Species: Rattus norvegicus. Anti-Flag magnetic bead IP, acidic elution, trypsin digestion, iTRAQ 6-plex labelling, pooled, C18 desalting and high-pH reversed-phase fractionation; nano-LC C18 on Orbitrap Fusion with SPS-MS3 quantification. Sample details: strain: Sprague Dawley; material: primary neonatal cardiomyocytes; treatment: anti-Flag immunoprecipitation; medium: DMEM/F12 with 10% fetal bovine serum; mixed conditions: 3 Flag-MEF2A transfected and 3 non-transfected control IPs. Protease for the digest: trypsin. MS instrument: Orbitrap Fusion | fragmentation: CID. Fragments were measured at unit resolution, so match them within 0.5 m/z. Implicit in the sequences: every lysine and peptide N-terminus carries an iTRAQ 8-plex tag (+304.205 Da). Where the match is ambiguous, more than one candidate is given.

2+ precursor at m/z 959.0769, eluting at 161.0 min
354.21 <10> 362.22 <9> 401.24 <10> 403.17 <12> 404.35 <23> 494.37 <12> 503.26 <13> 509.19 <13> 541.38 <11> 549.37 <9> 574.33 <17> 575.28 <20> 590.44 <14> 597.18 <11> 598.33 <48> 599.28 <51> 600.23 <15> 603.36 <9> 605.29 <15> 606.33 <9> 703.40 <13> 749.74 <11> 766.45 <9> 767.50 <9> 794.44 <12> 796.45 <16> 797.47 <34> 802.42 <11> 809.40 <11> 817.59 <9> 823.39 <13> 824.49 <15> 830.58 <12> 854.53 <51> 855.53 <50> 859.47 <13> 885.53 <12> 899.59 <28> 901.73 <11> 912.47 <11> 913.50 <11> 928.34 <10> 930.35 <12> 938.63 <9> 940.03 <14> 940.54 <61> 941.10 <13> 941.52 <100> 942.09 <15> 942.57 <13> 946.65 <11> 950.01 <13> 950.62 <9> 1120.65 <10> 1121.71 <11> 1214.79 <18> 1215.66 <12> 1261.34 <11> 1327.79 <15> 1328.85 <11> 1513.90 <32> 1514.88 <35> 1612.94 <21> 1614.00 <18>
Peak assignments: 404.35 = b1, 590.44 = b2, 703.40 = b3, 797.47 = y7, 817.59 = b4, 950.01 = precursor-H2O^2, 1120.65 = b7, 1214.79 = y11, 1215.66 = y11+i, 1327.79 = y12, 1328.85 = y12+i, 1513.90 = y13, 1514.88 = y13+i, 1612.94 = b12-NH3, 1614.00 = b12-NH3+i
Sequences that fit:
* VWINTSDIILIGLR, 0.90
Bonds covered: 5 of 13
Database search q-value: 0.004
Protein: Eukaryotic translation initiation factor 1A (Eif1a, Q6VV72)
Protein positions: 69-82
Species: Rattus norvegicus
Stretches of unproven order: T5-D7, I8-R14